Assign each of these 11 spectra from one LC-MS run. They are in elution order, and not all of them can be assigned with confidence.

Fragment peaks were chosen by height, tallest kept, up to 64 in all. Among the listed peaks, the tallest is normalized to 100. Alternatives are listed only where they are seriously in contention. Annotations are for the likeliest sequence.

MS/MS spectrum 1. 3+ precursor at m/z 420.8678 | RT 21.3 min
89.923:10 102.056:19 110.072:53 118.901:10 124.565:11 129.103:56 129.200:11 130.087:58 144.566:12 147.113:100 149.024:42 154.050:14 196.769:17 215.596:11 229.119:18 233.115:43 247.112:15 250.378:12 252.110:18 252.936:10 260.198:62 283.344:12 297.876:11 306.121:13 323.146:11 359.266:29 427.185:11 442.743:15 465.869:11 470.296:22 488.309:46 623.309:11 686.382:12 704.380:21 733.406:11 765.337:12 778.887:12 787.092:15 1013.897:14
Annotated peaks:
147.113 y1
260.198 y2
359.266 y3
488.309 y4
704.380 y6
323.146 b3
129.103 y1-H2O
130.087 y1-NH3
470.296 y4-H2O
306.121 b3-NH3
229.119 EV internal
252.110 NH internal
102.056 immonium E
110.072 immonium H
Top candidate: ANHSM(ox)DTEVLK
Posterior probability: 0.99
Modified residues: oxidation on M5; Calculated monoisotopic mass: 1259.5816 Da; Share of listed intensity explained: 59%; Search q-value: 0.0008

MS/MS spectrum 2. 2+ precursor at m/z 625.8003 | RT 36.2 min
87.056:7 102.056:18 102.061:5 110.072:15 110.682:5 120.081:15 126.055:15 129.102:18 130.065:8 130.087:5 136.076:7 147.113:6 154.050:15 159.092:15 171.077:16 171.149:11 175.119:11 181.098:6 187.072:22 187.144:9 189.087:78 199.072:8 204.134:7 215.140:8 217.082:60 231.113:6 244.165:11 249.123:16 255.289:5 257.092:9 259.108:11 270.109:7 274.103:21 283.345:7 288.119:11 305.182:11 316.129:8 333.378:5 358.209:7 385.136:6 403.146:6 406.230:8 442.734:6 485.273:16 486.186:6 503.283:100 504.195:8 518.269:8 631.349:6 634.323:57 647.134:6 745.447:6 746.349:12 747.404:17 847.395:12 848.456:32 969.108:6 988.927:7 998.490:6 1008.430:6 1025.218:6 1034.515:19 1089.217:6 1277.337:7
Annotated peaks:
147.113 y1
204.134 y2
305.182 y3
406.230 y4
503.283 y5
634.323 y6
747.404 y7
848.456 y8
1034.515 y10
217.082 b2
274.103 b3
403.146 b4
504.195 b5
129.102 y1-H2O
130.087 y1-NH3
485.273 y5-H2O
199.072 b2-H2O
385.136 b4-H2O
486.186 b5-H2O
189.087 a2
187.072 EG internal
187.144 TI-CO internal
215.140 TI internal
270.109 GET-H2O internal
288.119 GET internal
102.056 immonium E
Top candidate: SEGETIMPTTGK
Posterior probability: 0.99
Modified residues: none; Calculated monoisotopic mass: 1249.5860 Da; Share of listed intensity explained: 63%; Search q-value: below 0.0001; Protein match: Coatomer subunit delta (arcn1b, A0A8C4DWD4); Protein positions: 267-278

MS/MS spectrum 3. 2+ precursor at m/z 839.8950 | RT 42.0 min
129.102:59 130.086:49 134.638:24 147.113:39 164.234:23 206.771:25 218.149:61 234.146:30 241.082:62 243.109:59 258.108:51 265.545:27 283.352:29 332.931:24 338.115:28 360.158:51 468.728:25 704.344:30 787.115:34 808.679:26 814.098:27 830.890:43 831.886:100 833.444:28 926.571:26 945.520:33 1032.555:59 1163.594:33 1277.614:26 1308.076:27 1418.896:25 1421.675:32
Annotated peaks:
147.113 y1
218.149 y2
704.344 y6
945.520 y8
1032.555 y9
1163.594 y10
1421.675 y12
258.108 b2
129.102 y1-H2O
130.086 y1-NH3
241.082 b2-NH3
830.890 precursor-H2O(2+)
Top candidate: QEEEMSLKDEELAK
Posterior probability: 0.99
Modified residues: none; Calculated monoisotopic mass: 1677.7767 Da; Share of listed intensity explained: 45%; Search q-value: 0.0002; Protein match: Myosin heavy chain 11 (myh11a, A0A8C4HLP8); Protein positions: 850-863

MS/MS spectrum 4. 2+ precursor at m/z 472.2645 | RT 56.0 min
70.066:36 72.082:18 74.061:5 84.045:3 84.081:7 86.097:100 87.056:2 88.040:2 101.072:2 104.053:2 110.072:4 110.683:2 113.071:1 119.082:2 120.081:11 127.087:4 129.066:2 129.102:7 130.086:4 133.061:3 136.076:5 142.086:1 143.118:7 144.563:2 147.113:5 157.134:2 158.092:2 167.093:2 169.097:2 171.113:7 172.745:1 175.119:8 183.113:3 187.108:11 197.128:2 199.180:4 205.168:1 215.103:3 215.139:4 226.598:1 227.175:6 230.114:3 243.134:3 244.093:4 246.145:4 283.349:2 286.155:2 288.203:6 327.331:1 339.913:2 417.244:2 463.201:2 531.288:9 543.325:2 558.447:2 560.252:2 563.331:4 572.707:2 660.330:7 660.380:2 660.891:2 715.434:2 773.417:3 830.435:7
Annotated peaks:
175.119 y1
288.203 y2
417.244 y3
531.288 y4
660.330 y5
773.417 y6
830.435 y7
171.113 b2
158.092 y1-NH3
143.118 a2
215.139 LE-CO internal
243.134 LE internal
244.093 EN internal
84.045 immonium E-H2O
86.097 immonium L/I
87.056 immonium N
Top candidate: LGLENELR
Posterior probability: 0.99
Modified residues: none; Calculated monoisotopic mass: 942.5134 Da; Share of listed intensity explained: 47%; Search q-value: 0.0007; Protein match: RUN and FYVE domain-containing protein 1 (rufy1, A0A8C4HHS4); Protein positions: 556-563

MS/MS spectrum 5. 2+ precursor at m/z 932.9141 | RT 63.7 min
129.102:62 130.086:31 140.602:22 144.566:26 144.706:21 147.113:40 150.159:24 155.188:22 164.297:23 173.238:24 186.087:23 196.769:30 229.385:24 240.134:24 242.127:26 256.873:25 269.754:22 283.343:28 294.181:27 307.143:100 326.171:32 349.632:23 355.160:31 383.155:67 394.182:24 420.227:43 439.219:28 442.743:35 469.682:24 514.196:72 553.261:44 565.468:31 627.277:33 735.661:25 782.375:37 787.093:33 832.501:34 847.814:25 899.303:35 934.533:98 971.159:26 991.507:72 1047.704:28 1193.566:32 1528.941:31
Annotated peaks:
147.113 y1
439.219 y3
553.261 y4
991.507 y8
1193.566 y10
186.087 b3
129.102 y1-H2O
130.086 y1-NH3
Top candidate: GGAQDNESDPIDINYEK
Posterior probability: 0.90
Modified residues: none; Calculated monoisotopic mass: 1863.8123 Da; Share of listed intensity explained: 21%; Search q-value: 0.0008

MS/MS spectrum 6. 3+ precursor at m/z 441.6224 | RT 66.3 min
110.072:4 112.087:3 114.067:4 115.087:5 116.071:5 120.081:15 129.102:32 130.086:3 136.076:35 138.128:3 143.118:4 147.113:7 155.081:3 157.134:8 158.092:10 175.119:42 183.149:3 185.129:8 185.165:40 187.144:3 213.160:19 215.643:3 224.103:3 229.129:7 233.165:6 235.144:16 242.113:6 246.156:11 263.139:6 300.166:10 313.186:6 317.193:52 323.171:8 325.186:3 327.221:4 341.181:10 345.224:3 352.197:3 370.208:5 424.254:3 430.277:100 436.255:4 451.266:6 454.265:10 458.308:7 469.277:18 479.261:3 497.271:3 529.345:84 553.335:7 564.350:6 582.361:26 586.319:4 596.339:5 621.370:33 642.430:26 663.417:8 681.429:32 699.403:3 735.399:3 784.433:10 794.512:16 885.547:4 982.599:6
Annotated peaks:
175.119 y1
246.156 y2
317.193 y3
430.277 y4
215.643 y4(2+)
529.345 y5
642.430 y6
885.547 y9
982.599 y10
213.160 b2
582.361 b6
681.429 b7
794.512 b8
158.092 y1-NH3
229.129 y2-NH3
300.166 y3-NH3
564.350 b6-H2O
663.417 b7-H2O
185.165 a2
155.081 PG internal
157.134 LA-CO internal
185.129 LA internal
224.103 PGS-H2O internal
242.113 PGS internal
341.181 PGSV internal
370.208 KPGS internal
454.265 PGSVL internal
553.335 PGSVLV internal
112.087 immonium R-NH3
Top candidate: LVKPGSVLVLAAR
Posterior probability: 0.99
Modified residues: none; Calculated monoisotopic mass: 1321.8446 Da; Share of listed intensity explained: 67%; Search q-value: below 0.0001; Protein match: Sepiapterin reductase (A0A8C4FCE9); Protein positions: 72-84

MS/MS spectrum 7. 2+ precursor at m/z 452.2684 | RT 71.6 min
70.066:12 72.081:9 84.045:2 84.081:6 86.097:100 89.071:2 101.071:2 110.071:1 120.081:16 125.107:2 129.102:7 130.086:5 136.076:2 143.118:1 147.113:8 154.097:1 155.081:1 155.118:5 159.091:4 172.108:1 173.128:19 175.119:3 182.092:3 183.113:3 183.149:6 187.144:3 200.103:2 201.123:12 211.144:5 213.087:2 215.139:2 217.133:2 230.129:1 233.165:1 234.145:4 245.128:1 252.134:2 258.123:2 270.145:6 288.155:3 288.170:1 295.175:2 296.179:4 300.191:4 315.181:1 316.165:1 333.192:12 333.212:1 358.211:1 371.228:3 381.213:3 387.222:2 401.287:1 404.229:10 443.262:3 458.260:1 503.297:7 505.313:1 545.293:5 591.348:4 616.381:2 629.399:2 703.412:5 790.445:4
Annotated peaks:
147.113 y1
333.192 y2
404.229 y3
503.297 y4
616.381 y5
703.412 y6
790.445 y7
201.123 b2
288.155 b3
129.102 y1-H2O
130.086 y1-NH3
315.181 y2-H2O
316.165 y2-NH3
183.113 b2-H2O
270.145 b3-H2O
173.128 a2
443.262 precursor-H2O(2+)
230.129 AW-CO internal
258.123 AW internal
300.191 SLV internal
371.228 SLVA internal
387.222 SSLV internal
72.081 immonium V
84.081 immonium K-NH3
86.097 immonium L/I
159.091 immonium W
Top candidate: LSSLVAWK
Posterior probability: 0.99
Modified residues: none; Calculated monoisotopic mass: 902.5226 Da; Share of listed intensity explained: 68%; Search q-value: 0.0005; Protein match: Perilipin (plin2, A0A8C4I1R3); Protein positions: 277-284

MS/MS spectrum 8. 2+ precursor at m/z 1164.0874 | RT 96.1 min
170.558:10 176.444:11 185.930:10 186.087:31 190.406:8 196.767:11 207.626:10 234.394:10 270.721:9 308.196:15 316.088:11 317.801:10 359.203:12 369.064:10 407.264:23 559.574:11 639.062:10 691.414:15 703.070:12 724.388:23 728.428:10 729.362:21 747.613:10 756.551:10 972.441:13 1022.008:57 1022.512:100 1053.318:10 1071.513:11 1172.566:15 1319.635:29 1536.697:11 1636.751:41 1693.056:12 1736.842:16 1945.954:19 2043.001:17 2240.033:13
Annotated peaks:
359.203 y3
729.362 y7
972.441 y9
1071.513 y10
1172.566 y11
1319.635 y12
1636.751 y15
1945.954 y18
2043.001 y19
1022.008 y19(2+)
186.087 b2
691.414 b7
308.196 PPL internal
407.264 VPPL internal
1022.512 y19(2+) isotope
Top candidate: GQVPPLVTTDFTVQDQGNASPR
Posterior probability: 0.90
Modified residues: none; Calculated monoisotopic mass: 2326.1553 Da; Share of listed intensity explained: 62%; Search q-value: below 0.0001; Protein match: SEC24 homolog D, COPII coat complex component (sec24d, A0A8C4I6M0); Protein positions: 321-342

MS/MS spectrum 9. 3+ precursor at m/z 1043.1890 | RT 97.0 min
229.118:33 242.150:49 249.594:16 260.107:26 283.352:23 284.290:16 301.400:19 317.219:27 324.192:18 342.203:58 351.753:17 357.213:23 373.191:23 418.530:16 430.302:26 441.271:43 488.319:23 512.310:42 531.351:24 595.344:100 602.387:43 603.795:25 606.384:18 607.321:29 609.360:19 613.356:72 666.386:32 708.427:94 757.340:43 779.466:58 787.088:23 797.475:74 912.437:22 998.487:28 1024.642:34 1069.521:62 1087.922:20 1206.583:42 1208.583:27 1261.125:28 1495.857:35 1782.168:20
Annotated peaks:
757.340 y6
998.487 y8
1069.521 y9
1206.583 y10
603.795 y10(2+)
1261.125 y22(2+)
242.150 b2
607.321 b5
324.192 b3-NH3
Top candidate: LQVEHTVTEEITDVDLVHAQLHVC(cam)EGR
Posterior probability: 0.60
Not ruled out: something unlisted [0.40]

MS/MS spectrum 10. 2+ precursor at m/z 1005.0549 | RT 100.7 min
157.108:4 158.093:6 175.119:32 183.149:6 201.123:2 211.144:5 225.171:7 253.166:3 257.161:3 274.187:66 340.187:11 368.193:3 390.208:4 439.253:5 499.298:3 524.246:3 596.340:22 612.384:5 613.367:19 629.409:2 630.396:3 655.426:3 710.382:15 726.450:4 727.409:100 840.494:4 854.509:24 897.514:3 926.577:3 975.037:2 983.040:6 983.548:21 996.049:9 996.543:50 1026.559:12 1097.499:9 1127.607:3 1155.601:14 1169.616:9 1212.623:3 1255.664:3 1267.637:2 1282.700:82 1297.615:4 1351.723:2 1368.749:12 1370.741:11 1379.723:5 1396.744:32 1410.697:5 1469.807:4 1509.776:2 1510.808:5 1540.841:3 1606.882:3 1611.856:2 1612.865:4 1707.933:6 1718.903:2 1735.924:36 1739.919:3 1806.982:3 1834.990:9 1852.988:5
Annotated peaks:
175.119 y1
274.187 y2
613.367 y5
726.450 y6
854.509 y8
983.548 y9
1169.616 y11
1282.700 y12
1510.808 y14
1611.856 y15
1739.919 y16
1852.988 y17
499.298 b4
612.384 b5
727.409 b6
840.494 b7
897.514 b8
1026.559 b9
1155.601 b10
1212.623 b11
1396.744 b13
1606.882 b15
1735.924 b16
1834.990 b17
157.108 y1-H2O
158.093 y1-NH3
257.161 y2-NH3
596.340 y5-NH3
253.166 b2-NH3
710.382 b6-NH3
1379.723 b13-NH3
1718.903 b16-NH3
1127.607 a10
1368.749 a13
1707.933 a16
996.049 precursor-H2O(2+)
996.543 precursor-NH3(2+)
183.149 IP-CO internal
211.144 IP internal
340.187 PLE internal
439.253 PLEV internal
1612.865 y15 isotope
Top candidate: RLQTLDLGEEGAIPLEVR
Posterior probability: 0.99
Modified residues: none; Calculated monoisotopic mass: 2008.0953 Da; Share of listed intensity explained: 89%; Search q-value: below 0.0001; Protein match: Methanethiol oxidase (selenbp1, A0A8C4DN00); Protein positions: 253-270
Likely also present: TVNNAVITVPAYFNDSQR, charge 2, m/z 1005.01; its peaks: b2 201.123, y3 390.208, y9 1097.499, y11 1297.615, y12 1410.697, y13 1509.776

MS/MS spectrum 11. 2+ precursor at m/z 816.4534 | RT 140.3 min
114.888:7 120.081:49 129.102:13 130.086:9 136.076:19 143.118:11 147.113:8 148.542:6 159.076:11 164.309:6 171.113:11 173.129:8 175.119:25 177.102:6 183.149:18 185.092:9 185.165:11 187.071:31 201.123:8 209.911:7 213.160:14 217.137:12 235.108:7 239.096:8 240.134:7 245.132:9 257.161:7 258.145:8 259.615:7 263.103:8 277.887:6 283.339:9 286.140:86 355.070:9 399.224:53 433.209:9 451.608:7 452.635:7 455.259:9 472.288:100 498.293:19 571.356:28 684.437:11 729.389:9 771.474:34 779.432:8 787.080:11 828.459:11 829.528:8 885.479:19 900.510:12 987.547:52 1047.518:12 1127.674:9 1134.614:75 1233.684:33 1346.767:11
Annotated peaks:
175.119 y1
472.288 y4
571.356 y5
684.437 y6
771.474 y7
900.510 y8
987.547 y9
1134.614 y10
1233.684 y11
1346.767 y12
187.071 b2
286.140 b3
399.224 b4
498.293 b5
257.161 y2-NH3
455.259 y4-NH3
159.076 a2
258.145 a3
143.118 AV-CO internal
171.113 AV internal
173.129 SL-CO internal
185.165 VL-CO internal
201.123 SL internal
213.160 VL internal
235.108 FS internal
120.081 immonium F
Top candidate: DAVLVFSESLVPTVR
Posterior probability: 0.99
Modified residues: none; Calculated monoisotopic mass: 1630.8930 Da; Share of listed intensity explained: 71%; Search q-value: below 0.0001; Protein match: GCN1 activator of EIF2AK4 (gcn1, A0A8C4H883); Protein positions: 1995-2009

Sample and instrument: Sample source (organism): Dicentrarchus labrax. The protease here was trypsin. The peptides were measured on Q Exactive.